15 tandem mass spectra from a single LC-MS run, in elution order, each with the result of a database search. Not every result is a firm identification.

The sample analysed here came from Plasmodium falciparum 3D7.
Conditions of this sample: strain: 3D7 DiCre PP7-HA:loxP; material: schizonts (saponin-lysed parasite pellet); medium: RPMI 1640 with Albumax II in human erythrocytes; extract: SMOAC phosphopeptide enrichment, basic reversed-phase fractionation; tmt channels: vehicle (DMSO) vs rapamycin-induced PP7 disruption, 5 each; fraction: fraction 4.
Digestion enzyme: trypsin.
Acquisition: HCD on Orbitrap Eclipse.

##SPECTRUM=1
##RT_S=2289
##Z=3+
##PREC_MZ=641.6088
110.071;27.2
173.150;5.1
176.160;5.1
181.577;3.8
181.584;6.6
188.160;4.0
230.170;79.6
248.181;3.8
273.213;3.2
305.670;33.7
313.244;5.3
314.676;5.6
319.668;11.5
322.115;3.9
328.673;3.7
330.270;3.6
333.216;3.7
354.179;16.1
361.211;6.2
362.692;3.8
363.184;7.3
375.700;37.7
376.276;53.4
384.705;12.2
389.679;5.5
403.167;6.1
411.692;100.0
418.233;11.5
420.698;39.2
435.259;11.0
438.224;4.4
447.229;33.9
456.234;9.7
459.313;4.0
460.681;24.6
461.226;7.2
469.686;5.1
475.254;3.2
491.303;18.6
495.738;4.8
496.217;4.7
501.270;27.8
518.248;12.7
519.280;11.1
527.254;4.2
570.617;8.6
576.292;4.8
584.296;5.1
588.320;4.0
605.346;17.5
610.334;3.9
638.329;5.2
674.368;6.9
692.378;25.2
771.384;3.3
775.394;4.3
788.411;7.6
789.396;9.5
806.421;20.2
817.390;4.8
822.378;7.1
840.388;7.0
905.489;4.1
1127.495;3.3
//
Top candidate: (+229.16)-MGT(+79.97)HS(+79.97)DVNSNDK(+229.16) - 75%; or (+229.16)-MGTHS(+79.97)DVNS(+79.97)NDK(+229.16) - 20%
The fragments leave the site open.
Identified fragments for the leading candidate:
intact tag	230.170
y1	376.276
b3-H3PO4	501.270
H immonium	110.071
y4	692.378
b6-H3PO4++	460.681
y5	806.421
y2	491.303
y3	605.346
b2	418.233
b4-H3PO4++	319.668
y5-NH3	789.396
y5-H2O	788.411
y4-H2O	674.368
b1	361.211
b5-H3PO4++	403.167
b4-H3PO4	638.329
y6	905.489
y3-NH3	588.320
a1	333.216

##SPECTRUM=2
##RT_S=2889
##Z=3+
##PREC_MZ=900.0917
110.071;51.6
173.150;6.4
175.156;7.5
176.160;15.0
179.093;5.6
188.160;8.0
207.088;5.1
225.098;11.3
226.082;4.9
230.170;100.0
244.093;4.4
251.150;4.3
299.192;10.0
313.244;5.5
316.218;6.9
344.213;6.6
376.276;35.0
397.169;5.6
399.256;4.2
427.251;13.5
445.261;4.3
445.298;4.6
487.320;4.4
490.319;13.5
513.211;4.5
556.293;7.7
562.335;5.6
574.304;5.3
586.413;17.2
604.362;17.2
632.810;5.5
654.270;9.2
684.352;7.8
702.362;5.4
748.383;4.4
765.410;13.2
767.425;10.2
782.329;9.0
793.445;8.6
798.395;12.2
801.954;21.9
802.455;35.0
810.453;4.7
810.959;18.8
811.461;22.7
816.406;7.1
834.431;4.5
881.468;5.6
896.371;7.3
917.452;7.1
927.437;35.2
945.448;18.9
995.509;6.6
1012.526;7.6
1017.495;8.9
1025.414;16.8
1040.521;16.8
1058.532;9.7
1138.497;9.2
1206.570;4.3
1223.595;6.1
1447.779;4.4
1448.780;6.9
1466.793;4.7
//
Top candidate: (+229.16)-S(+79.97)QEQNEIHSINNNNYNNK(+229.16) - 99%
Identified fragments:
intact tag	230.170
H immonium	110.071
b6-H3PO4	927.437
y1	376.276
y3	604.362
b6	1025.414
b7-H3PO4	1040.521
y2	490.319
b2-H3PO4	427.251
b5-H3PO4	798.395
int. HS	225.098
y4	767.425
b7	1138.497
b3	654.270
b4	782.329
b4-H3PO4	684.352
b3-H3PO4	556.293
b5	896.371
y6	995.509
y8	1223.595
y5	881.468
b1	397.169
b9-H3PO4++	632.810
int. HS-H2O	207.088
int. NE-H2O	226.082
int. NE	244.093
y8-NH3	1206.570
int. IH	251.150

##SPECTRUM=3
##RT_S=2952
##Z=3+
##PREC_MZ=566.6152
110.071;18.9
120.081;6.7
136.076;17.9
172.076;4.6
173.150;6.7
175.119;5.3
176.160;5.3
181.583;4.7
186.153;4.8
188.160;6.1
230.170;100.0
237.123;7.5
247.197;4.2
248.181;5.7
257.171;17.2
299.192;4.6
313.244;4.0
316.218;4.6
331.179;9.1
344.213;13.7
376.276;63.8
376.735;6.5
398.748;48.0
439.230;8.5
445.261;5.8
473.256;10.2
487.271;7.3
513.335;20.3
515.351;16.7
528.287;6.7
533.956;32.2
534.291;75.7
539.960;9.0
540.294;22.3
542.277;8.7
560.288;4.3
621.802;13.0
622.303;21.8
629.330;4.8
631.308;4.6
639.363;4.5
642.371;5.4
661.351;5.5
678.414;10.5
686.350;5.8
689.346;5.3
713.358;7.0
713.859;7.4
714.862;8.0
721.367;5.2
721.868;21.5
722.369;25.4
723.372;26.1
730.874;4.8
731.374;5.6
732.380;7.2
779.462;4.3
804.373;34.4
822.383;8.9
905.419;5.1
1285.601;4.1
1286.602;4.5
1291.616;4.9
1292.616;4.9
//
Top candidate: (+229.16)-NES(+79.97)FDTYRK(+229.16) - 95%
Identified fragments:
intact tag	230.170
y1	376.276
y4++	398.748
b5-H3PO4	804.373
parent-H3PO4+++	533.956
Y immonium	136.076
y2-NH3	515.351
b1	344.213
y3-NH3	678.414
b2	473.256
b3-H3PO4	542.277
F immonium	120.081
a2	445.261
b4-H3PO4	689.346
b6-H3PO4	905.419
a1	316.218
y4-NH3	779.462

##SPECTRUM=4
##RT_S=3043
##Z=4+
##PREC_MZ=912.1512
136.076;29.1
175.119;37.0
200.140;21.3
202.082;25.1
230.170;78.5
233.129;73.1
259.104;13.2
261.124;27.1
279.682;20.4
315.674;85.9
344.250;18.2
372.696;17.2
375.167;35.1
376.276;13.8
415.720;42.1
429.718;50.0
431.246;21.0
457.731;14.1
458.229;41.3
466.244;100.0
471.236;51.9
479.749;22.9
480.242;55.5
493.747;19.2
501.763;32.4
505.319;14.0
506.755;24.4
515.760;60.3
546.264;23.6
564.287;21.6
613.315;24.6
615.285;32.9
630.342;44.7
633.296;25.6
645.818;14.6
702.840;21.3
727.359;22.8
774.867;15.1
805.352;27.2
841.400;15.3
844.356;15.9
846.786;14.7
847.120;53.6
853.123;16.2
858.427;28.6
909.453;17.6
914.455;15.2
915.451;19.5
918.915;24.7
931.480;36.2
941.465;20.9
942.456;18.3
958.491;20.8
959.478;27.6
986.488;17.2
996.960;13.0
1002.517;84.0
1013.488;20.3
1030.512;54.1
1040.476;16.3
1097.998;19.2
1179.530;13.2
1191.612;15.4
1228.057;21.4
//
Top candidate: (+229.16)-REDNNTAPYNSGVNLSSSSNFRNDS(+79.97)SSNM(+15.99)R - 15%; or (+229.16)-REDNNTAPYNSGVNLSSSSNFRNDSS(+79.97)SNM(+15.99)R - 15%; or (+229.16)-REDNNTAPYNSGVNLS(+79.97)SSSNFRNDSSSNM(+15.99)R - 10%; or (+229.16)-REDNNTAPYNSGVNLSSSSNFRNDSSS(+79.97)NM(+15.99)R - 10%; or none of these - 50%
The fragments leave the site open.
Identified fragments for the leading candidate:
b3++	315.674
a7	1002.517
intact tag	230.170
b7++	515.760
b6++	480.242
b7	1030.512
b6-H2O++	471.236
b5++	429.718
b3	630.342
y1	175.119
a6	931.480
int. PYN	375.167
Y immonium	136.076
b5	858.427
b6	959.478
b3-NH3	613.315
b7-H2O++	506.755
y5-CH4SO	546.264
b4-NH3	727.359
b8++	564.287
b10++	702.840
b6-H2O	941.465
b7-NH3	1013.488
b6-NH3	942.456
b4++	372.696
b5-NH3	841.400
b12++	774.867
b9++	645.818
int. NSG	259.104

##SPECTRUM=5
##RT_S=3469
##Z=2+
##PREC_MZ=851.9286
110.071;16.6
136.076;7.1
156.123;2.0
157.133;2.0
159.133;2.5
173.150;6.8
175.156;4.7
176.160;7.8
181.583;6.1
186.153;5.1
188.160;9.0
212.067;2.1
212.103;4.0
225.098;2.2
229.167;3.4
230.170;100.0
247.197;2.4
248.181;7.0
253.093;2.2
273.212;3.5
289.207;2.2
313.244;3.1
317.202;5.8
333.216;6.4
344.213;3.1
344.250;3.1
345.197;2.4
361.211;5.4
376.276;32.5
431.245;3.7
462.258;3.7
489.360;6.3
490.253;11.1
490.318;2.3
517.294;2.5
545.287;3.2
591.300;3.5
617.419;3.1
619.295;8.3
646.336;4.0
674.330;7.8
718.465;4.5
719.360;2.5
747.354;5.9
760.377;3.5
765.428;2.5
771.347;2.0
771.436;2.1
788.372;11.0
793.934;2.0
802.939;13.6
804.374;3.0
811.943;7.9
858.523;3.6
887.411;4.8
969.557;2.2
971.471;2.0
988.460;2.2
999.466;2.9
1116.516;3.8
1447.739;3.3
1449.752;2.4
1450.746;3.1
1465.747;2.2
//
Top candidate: (+229.16)-MEEQGT(+79.97)TQLK(+229.16) - 98%
Identified fragments:
intact tag	230.170
y1	376.276
parent-H3PO4++	802.939
b2	490.253
b3	619.295
a1	333.216
y2	489.360
b4	747.354
b1	361.211
b6-H3PO4	887.411
y4	718.465
b8-H3PO4	1116.516
a2	462.258
y6-H3PO4	858.523
a3	591.300
y3	617.419
b5	804.374
a4	719.360
b7-H3PO4	988.460

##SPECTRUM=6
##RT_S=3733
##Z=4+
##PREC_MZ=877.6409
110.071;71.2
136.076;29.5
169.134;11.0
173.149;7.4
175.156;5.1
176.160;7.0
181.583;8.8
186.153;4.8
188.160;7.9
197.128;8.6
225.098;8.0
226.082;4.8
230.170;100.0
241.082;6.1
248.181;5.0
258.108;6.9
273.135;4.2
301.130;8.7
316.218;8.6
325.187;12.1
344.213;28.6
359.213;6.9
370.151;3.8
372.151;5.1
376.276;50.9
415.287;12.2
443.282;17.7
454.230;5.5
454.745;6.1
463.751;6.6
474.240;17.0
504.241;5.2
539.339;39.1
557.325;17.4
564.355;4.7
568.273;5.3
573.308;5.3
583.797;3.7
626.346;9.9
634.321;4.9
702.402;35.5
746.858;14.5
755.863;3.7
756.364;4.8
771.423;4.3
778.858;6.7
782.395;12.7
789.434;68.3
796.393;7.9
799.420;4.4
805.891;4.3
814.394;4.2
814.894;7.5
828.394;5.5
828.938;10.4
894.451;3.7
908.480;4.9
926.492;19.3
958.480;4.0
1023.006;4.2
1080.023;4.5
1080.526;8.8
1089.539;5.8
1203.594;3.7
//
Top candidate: (+229.16)-NVNS(+79.97)S(+79.97)SNNREM(+15.99)NVPVQENYHSYYK(+229.16) - 40%; or (+229.16)-NVNS(+79.97)SS(+79.97)NNREM(+15.99)NVPVQENYHSYYK(+229.16) - 35%; or (+229.16)-NVNSS(+79.97)S(+79.97)NNREM(+15.99)NVPVQENYHSYYK(+229.16) - 10%
The fragments leave the site open.
Identified fragments for the leading candidate:
intact tag	230.170
H immonium	110.071
y4	789.434
y1	376.276
y2	539.339
y3	702.402
Y immonium	136.076
b1	344.213
y5	926.492
b2	443.282
b3	557.325
a2	415.287
int. PVQ	325.187
int. VP-CO	169.134
b4-H3PO4	626.346
int. YH	301.130
int. VP	197.128
a1	316.218
int. HS	225.098
int. QE	258.108
y5++	463.751
y5-H2O++	454.745
int. PVQE	454.230
int. PVQEN	568.273
int. QEN	372.151
y5-H2O	908.480
y4-H2O	771.423
int. YH-CO	273.135
y7	1203.594

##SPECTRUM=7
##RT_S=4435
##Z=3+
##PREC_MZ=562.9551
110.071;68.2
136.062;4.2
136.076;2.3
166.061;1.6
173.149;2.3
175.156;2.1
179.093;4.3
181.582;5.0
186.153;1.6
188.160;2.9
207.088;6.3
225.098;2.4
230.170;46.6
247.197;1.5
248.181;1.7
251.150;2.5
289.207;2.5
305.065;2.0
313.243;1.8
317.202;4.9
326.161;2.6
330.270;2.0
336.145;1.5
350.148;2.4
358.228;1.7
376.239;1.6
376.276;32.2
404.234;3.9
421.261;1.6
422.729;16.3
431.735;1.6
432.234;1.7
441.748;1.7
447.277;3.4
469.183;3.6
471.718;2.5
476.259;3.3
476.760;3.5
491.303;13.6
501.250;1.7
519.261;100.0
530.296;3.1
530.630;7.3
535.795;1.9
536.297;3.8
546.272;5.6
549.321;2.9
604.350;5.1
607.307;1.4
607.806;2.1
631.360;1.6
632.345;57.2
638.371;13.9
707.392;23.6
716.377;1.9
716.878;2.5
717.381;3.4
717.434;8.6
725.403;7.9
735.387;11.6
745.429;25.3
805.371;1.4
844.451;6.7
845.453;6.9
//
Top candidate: (+229.16)-SSDLIHS(+79.97)FDK(+229.16) - 99%
Identified fragments:
b3	519.261
H immonium	110.071
b4	632.345
intact tag	230.170
y1	376.276
b5	745.429
y4-H3PO4	707.392
y5-H3PO4++	422.729
y3	638.371
y2	491.303
a5	717.434
y5-H3PO4 isotope	845.453
y5-H3PO4	844.451
a4	604.350
b1	317.202
b2	404.234
b7-H3PO4++ isotope	476.760
b7-H3PO4++	476.259
parent-H3PO4+++	530.296
y5++	471.718
a1	289.207
int. IH	251.150
b9-H3PO4++ isotope	607.806
int. HS(+79.97)	305.065
b6++	441.748
b3-H2O	501.250
a2	376.239
b9-H3PO4++	607.307
y4	805.371

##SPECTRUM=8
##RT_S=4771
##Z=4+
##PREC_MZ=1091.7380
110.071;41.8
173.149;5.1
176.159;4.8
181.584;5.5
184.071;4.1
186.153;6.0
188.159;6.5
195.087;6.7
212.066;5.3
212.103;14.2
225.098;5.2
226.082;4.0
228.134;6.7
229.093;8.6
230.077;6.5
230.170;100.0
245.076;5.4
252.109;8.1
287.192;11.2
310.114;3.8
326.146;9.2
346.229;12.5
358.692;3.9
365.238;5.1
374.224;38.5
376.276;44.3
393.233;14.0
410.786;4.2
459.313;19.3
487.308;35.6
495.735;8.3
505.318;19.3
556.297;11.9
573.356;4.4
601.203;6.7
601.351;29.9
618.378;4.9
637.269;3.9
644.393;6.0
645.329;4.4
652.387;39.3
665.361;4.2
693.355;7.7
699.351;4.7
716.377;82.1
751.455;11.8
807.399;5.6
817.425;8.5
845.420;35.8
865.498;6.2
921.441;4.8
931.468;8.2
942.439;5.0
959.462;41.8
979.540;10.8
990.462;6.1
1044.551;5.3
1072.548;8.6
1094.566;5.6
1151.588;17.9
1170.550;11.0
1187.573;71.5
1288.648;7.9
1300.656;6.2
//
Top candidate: (+229.16)-GSINDENLDIPNNC(+57.02)DTSHNNNNNS(+79.97)IHGDNNVFEK(+229.16) - 40%; or (+229.16)-GSINDENLDIPNNC(+57.02)DTS(+79.97)HNNNNNSIHGDNNVFEK(+229.16) - 35%; or (+229.16)-GSINDENLDIPNNC(+57.02)DT(+79.97)SHNNNNNSIHGDNNVFEK(+229.16) - 20%
The fragments leave the site open.
Identified fragments for the leading candidate:
intact tag	230.170
b5	716.377
b9	1187.573
y1	376.276
H immonium	110.071
b7	959.462
y3	652.387
b2	374.224
b6	845.420
b3	487.308
b4	601.351
a3	459.313
y2	505.318
y8	1151.588
int. PN	212.103
a2	346.229
y4	751.455
b1	287.192
b9-NH3	1170.550
y6	979.540
int. PNN	326.146
b8	1072.548
int. NN	229.093
a6	817.425
a7	931.468
int. HN	252.109
y9	1288.648
int. IN	228.134
int. HG	195.087
int. PNNC(+57.02)D	601.203
int. ND	230.077
y5	865.498
b10	1300.656
y7	1094.566
int. DE	245.076
a8	1044.551
int. SH	225.098
b7-NH3	942.439
b5-NH3	699.351
a4	573.356
int. HGD	310.114

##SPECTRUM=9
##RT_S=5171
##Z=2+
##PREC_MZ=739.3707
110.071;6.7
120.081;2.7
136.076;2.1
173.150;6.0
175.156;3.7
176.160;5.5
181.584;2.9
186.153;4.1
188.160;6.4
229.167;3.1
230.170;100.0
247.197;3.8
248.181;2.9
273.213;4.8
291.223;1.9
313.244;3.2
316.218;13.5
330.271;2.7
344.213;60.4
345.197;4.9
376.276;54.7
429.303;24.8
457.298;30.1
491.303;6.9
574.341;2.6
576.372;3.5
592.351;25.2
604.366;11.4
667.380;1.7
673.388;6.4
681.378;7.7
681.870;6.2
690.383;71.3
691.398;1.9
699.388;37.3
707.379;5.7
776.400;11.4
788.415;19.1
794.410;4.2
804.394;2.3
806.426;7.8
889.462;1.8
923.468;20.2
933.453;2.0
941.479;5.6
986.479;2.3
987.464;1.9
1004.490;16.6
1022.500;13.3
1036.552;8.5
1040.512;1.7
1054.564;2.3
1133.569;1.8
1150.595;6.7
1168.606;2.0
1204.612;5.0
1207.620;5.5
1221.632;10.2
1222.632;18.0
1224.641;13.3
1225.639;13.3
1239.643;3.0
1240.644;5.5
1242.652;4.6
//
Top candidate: (+229.16)-NIFS(+79.97)DTDK(+229.16) - 98%
Identified fragments:
intact tag	230.170
parent-H3PO4++	690.383
b1	344.213
y1	376.276
b2	457.298
y3	592.351
a2	429.303
y6-H3PO4	923.468
b5-H3PO4	788.415
b7-H3PO4	1004.490
a1	316.218
b3	604.366
y5-H3PO4	776.400
y7-H3PO4	1036.552
y2	491.303
b4-H3PO4	673.388
y4	707.379
a3	576.372
F immonium	120.081
y3-H2O	574.341
b6-H3PO4	889.462

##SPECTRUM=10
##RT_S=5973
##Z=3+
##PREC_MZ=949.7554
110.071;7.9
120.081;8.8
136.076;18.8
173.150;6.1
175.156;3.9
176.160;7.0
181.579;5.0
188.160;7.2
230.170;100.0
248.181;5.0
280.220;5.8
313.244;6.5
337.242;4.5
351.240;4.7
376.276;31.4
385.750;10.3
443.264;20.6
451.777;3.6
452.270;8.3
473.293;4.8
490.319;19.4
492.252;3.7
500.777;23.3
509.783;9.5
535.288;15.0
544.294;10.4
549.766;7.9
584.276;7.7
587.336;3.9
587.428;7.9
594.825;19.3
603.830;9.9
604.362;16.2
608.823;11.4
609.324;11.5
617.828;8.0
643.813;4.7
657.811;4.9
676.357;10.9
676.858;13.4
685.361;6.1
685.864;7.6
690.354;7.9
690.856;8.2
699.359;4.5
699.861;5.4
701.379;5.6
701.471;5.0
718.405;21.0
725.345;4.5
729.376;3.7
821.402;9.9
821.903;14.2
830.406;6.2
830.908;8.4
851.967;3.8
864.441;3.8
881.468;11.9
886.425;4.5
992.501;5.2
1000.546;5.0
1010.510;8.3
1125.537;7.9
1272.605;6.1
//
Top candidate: (+229.16)-K(+229.16)NS(+79.97)DDS(+79.97)FYFDEYNNNK(+229.16) - 70%; or (+229.16)-K(+229.16)NS(+79.97)DDSFY(+79.97)FDEYNNNK(+229.16) - 30%
The fragments leave the site open.
Identified fragments for the leading candidate:
intact tag	230.170
y1	376.276
b5-H3PO4++	500.777
y4	718.405
b4-H3PO4++	443.264
y2	490.319
Y immonium	136.076
y3	604.362
y5	881.468
b3-H3PO4++	385.750
F immonium	120.081
y6	1010.510
b1	587.428
b5++	549.766
y7	1125.537
b6-H3PO4++	584.276
y8	1272.605
y4-NH3	701.379
y6-H2O	992.501
b2	701.471
b5-H3PO4	1000.546
b7-H3PO4++	657.811
y2-NH3	473.293
b2++	351.240
y3-NH3	587.336
y5-NH3	864.441
b4++	492.252

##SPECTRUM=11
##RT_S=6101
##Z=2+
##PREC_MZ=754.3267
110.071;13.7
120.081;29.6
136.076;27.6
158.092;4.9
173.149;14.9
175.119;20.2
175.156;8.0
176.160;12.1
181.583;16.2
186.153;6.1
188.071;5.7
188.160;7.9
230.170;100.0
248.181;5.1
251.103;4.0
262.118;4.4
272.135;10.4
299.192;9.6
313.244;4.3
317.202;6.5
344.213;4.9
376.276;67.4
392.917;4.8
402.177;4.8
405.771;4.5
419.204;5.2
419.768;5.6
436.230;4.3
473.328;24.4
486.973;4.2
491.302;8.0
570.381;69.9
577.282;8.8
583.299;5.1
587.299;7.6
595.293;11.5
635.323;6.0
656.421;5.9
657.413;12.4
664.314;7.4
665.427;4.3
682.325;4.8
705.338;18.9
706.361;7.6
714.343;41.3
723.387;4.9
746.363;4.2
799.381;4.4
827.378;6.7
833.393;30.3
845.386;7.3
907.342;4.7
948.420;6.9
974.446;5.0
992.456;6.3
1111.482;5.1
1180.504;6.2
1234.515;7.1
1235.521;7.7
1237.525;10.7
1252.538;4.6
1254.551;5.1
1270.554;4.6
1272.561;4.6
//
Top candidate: (+229.16)-S(+79.97)YDSYFFNR - 99%
Identified fragments:
intact tag	230.170
y6	833.393
F immonium	120.081
Y immonium	136.076
y1	175.119
parent-H3PO4++	705.338
y2-NH3	272.135
b3-H3PO4	577.282
b4-H3PO4	664.314
y7	948.420
b5-H3PO4	827.378
y3-NH3	419.204
y4	583.299
y8	1111.482
b6-H3PO4	974.446
y1-NH3	158.092
b5-H2O	907.342
y3	436.230
y5	746.363

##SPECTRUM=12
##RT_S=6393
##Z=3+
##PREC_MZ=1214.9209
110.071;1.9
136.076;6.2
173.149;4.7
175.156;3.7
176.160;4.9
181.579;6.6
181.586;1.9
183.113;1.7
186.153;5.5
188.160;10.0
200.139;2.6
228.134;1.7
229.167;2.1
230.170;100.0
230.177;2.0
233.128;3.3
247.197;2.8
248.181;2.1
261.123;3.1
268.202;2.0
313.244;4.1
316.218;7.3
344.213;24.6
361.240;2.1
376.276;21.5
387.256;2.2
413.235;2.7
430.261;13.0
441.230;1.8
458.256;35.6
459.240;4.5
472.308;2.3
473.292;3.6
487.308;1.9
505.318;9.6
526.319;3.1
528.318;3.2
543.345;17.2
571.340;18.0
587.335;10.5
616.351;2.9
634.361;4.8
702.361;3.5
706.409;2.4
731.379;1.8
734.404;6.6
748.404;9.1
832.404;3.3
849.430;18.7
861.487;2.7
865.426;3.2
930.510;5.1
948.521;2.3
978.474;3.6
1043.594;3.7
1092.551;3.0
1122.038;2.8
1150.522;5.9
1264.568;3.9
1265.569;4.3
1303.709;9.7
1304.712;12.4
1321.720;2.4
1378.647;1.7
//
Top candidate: (+229.16)-NNIYDEGDNLY(+79.97)DNK(+229.16)DPYISINEEK(+229.16) - 60%; or (+229.16)-NNIYDEGDNLYDNK(+229.16)DPYIS(+79.97)INEEK(+229.16) - 35%
The fragments leave the site open.
Identified fragments for the leading candidate:
intact tag	230.170
b2	458.256
b1	344.213
y1	376.276
b5	849.430
b3	571.340
a3	543.345
a2	430.261
y9-H2O isotope	1304.712
int. DNK(+229.16)	587.335
y9-H2O	1303.709
y2	505.318
y4	748.404
a1	316.218
b4	734.404
Y immonium	136.076
b8	1150.522
y6-H2O	930.510
y3	634.361
b9 isotope	1265.569
b9	1264.568
y7-H2O	1043.594
int. K(+229.16)D	473.292
b6	978.474
int. DNK(+229.16)D	702.361
b5-NH3	832.404
int. PY-CO	233.128
int. PY	261.123
y3-H2O	616.351
y5	861.487
int. NI-CO	200.139
y9	1321.720
a4	706.409
y6	948.521
int. NK(+229.16)	472.308
y2-H2O	487.308
b2-NH3	441.230
y4-NH3	731.379
int. NI	228.134

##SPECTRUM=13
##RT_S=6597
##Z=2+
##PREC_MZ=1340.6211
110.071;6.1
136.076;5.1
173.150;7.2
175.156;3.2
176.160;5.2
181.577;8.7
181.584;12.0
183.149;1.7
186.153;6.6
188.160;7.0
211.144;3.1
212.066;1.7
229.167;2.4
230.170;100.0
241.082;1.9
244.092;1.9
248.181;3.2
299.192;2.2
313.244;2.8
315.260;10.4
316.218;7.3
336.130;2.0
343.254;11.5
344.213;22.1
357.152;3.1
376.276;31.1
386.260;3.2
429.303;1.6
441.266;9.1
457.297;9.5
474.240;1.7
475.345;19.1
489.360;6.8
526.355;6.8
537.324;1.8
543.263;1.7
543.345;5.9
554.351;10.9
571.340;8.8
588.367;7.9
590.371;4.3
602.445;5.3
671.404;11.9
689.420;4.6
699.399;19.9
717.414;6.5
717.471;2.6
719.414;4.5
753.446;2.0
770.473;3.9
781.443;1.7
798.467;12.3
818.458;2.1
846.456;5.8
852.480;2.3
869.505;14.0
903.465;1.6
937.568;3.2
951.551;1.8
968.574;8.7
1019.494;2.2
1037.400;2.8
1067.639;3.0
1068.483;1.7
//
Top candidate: (+229.16)-NPLYEPY(+79.97)NESEHT(+79.97)DILK(+229.16) - 45%; or (+229.16)-NPLYEPYNES(+79.97)EHT(+79.97)DILK(+229.16) - 35%; or (+229.16)-NPLYEPY(+79.97)NES(+79.97)EHTDILK(+229.16) - 20%
The fragments leave the site open.
Identified fragments for the leading candidate:
intact tag	230.170
y1	376.276
b1	344.213
b4-H2O	699.399
b3	554.351
b2	441.266
a1	316.218
y2	489.360
a3	526.355
b4	717.414
H immonium	110.071
b5	846.456
y3	602.445
Y immonium	136.076
a4	689.420
y6-H3PO4	937.568
y4	717.471
a5	818.458
b3-NH3	537.324

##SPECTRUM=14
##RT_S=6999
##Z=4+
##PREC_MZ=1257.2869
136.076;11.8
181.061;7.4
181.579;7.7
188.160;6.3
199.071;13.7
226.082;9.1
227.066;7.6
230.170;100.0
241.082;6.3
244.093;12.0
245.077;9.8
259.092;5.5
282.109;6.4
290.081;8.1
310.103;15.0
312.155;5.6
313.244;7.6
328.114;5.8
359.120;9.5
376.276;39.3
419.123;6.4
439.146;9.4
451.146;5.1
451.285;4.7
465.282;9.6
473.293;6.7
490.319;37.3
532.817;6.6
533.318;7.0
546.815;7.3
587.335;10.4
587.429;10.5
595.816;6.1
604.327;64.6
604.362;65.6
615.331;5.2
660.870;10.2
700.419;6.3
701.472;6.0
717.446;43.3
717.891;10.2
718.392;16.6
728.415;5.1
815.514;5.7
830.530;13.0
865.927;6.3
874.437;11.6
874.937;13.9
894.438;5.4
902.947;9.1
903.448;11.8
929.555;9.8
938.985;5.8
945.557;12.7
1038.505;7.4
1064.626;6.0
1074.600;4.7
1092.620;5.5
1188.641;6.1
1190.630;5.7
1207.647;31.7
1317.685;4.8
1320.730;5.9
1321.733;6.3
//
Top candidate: (+229.16)-K(+229.16)NNNYDINES(+79.97)DGVGDYGDDEC(+57.02)EEES(+79.97)EIENEDIINNK(+229.16) - 65%; or (+229.16)-K(+229.16)NNNYDINES(+79.97)DGVGDY(+79.97)GDDEC(+57.02)EEESEIENEDIINNK(+229.16) - 30%
The fragments leave the site open.
Identified fragments for the leading candidate:
intact tag	230.170
y3	604.362
b6++	604.327
y4	717.446
y1	376.276
y2	490.319
b6	1207.647
b8++ isotope	718.392
b11-H3PO4++ isotope	874.937
y5	830.530
y6	945.557
int. NE	244.093
b12-H3PO4++ isotope	903.448
Y immonium	136.076
b11-H3PO4++	874.437
b1	587.429
y3-NH3	587.335
b7++	660.870
b8++	717.891
b4	929.555
int. DE	245.077
b4++	465.282
int. NED	359.120
b12-H3PO4++	902.947
int. NE-H2O	226.082
int. EC(+57.02)	290.081
int. DE-H2O	227.066
b15-H3PO4++	1038.505
b5++	546.815
y2-NH3	473.293
int. EC(+57.02)E	419.123
int. EE-H2O	241.082
b7 isotope	1321.733
y4-NH3	700.419
b6-NH3++	595.816
y8	1188.641
b2	701.472
a5	1064.626
b7	1320.730
b6-NH3	1190.630
b3	815.514
b5	1092.620
int. EE	259.092
int. DYGD	451.146
y9	1317.685
y7	1074.600

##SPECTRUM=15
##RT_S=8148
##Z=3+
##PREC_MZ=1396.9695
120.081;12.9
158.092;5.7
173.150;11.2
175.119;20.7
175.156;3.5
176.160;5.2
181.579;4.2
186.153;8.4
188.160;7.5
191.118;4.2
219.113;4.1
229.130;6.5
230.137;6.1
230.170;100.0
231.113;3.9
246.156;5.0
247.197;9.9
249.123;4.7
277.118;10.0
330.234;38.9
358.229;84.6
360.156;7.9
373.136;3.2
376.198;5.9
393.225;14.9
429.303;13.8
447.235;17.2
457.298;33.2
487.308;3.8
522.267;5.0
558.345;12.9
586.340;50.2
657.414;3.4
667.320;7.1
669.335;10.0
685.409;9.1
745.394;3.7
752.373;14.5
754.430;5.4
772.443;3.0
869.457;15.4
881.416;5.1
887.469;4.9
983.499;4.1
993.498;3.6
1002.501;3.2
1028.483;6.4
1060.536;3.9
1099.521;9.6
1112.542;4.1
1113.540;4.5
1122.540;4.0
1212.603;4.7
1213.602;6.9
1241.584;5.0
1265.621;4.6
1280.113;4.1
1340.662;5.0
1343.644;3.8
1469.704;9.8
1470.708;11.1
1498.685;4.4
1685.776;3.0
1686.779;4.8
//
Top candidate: (+229.16)-QVEVS(+79.97)DNEEAADK(+229.16)EEEVTDEQLAFEM(+15.99)FEFAR - 90%; or (+229.16)-QVEVSDNEEAADK(+229.16)EEEVT(+79.97)DEQLAFEM(+15.99)FEFAR - 5%
The fragments leave the site open.
Identified fragments for the leading candidate:
intact tag	230.170
b1	358.229
b3	586.340
a1	330.234
b2	457.298
y1	175.119
b6-H3PO4	869.457
y3	393.225
y6-CH4SO	752.373
a2	429.303
a3	558.345
F immonium	120.081
y12-CH4SO isotope	1470.708
int. FE	277.118
y5	669.335
y12-CH4SO	1469.704
y9-CH4SO	1099.521
b4	685.409
y10-CH4SO isotope	1213.602
y2-NH3	229.130
y8-CH4SO	1028.483
y3-NH3	376.198
y1-NH3	158.092
b5-H3PO4	754.430
y7-CH4SO	881.416
y4	522.267
y11-CH4SO	1340.662
y2	246.156
b9-H3PO4	1241.584
y14-CH4SO isotope	1686.779
y10-CH4SO	1212.603
int. FE-CO	249.123
b8-H3PO4 isotope	1113.540
b12-H3PO4	1498.685
int. AF-CO	191.118
b7-H3PO4	983.499
b8-H3PO4	1112.542
int. AF	219.113
int. K(+229.16)E	487.308
int. K(+229.16)EEE	745.394
a4	657.414
int. NEE	373.136
y14-CH4SO	1685.776